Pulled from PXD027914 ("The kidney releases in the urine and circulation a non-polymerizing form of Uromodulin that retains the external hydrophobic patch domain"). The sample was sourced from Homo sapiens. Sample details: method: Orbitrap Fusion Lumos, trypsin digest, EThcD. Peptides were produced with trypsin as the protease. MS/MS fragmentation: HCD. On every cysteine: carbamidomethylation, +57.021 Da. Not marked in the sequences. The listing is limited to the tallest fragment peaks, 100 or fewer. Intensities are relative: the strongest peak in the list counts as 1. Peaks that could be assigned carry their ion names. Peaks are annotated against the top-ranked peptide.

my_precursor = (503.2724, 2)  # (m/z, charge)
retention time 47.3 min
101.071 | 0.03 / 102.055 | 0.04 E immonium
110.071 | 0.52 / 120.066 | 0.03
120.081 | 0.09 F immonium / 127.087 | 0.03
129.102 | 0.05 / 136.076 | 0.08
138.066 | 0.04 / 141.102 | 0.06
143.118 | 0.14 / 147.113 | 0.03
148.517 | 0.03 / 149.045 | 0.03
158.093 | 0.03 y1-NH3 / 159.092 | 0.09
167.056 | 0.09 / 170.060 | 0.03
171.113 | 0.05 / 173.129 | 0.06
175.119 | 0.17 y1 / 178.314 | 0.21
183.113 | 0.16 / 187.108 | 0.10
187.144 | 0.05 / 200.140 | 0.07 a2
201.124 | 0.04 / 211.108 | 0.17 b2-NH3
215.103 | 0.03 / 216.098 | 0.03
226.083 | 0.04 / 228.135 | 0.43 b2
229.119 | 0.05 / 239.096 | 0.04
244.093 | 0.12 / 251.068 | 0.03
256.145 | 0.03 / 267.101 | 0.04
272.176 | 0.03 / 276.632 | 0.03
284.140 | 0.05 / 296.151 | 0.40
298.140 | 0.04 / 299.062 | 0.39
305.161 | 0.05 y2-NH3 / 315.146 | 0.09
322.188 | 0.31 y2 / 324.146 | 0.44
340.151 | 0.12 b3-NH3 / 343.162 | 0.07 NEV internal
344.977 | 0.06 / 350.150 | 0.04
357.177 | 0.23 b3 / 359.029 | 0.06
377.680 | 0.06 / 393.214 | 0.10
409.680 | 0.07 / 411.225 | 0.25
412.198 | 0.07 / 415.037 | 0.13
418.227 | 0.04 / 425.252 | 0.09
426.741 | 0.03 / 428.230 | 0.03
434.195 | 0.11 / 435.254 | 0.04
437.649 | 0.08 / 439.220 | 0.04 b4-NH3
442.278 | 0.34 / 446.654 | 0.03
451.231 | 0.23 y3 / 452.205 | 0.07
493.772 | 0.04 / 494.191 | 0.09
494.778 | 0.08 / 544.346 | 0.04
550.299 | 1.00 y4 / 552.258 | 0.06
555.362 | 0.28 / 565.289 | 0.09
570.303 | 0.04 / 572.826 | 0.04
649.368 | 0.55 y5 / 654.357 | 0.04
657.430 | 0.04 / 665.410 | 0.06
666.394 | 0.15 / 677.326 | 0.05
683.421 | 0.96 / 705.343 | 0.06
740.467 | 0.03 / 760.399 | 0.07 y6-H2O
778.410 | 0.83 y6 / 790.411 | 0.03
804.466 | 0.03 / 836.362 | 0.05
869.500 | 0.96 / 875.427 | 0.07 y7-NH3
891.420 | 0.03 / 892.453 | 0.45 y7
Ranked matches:
* LNEVVEFR	0.99
Monoisotopic mass: 1004.5291 Da
Matched intensity: 36%
Bonds covered: 7 of 7
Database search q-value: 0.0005
Observed mass: 1004.530 Da
Order taken from the database: none